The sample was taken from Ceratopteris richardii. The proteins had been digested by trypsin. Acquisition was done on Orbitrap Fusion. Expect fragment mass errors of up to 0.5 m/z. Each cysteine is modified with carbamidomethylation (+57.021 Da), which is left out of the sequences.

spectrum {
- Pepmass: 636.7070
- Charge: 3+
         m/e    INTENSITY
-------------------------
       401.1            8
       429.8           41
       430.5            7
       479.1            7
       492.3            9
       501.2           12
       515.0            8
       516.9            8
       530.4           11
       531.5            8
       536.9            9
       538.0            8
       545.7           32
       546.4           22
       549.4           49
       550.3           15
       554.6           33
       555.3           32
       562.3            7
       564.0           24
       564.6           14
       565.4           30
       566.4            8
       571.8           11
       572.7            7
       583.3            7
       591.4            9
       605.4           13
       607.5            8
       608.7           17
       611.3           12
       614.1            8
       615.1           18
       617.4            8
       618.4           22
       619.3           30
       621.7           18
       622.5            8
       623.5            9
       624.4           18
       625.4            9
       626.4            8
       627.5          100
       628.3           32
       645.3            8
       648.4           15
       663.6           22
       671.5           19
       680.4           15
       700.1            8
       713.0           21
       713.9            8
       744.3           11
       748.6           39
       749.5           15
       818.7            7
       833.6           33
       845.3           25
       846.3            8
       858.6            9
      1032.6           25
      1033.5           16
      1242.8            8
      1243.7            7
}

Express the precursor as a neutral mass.
Take the m/z, subtract 1.00728, multiply what remains by 3, and you get 1907.099 Da.

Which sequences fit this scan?
ELGLAVRPDVPLVGFIGR, probability 0.99

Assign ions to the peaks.
y8^2 429.8, y4 492.3, b10-H2O^2 516.9, y10^2 536.9, y5 549.4, y5 iso1 550.3, b6-H2O or b11-H2O^2 565.4, b6 583.3, y6 648.4, y12^2 663.6, b13-H2O^2 671.5, b13^2 680.4, b14-H2O^2 700.1, y13^2 713.0, y14^2 748.6, y16^2 833.6, y8 858.6, b10-H2O 1032.6, b10-H2O iso1 1033.5

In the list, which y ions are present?
y4, y5, y6, y8, y10, y12, y13, y14 and y16.